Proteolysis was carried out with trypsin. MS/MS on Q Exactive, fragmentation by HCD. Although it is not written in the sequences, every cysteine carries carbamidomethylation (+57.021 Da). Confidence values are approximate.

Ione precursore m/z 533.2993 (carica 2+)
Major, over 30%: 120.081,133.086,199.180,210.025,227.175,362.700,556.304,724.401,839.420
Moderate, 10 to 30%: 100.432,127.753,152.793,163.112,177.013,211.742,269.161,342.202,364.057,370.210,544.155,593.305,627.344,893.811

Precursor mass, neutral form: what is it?
The m/z less the proton mass (1.00728), all multiplied by 2, is 1064.584 Da.

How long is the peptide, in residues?
10 amino acid residues.

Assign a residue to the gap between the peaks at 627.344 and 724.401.
Gap: 97.057 | Match: proline (P) | Residue mass: 97.053

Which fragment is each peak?
  199.180 a2
  227.175 b2
  269.161 y2
  342.202 b3
  362.700 y7++
  370.210 y3
  556.304 y5
  593.305 PASVTH internal
  627.344 y6
  724.401 y7
  839.420 y8

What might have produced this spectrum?
1) LLDPASVTHL [0.99]

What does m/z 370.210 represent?
mz=370.210; ion=y3; description=the last 3 residues (THL), charge 1+

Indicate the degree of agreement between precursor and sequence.
That is an error of -2.4 ppm, since the calculated m/z is 533.3006.

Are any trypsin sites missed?
No missed sites.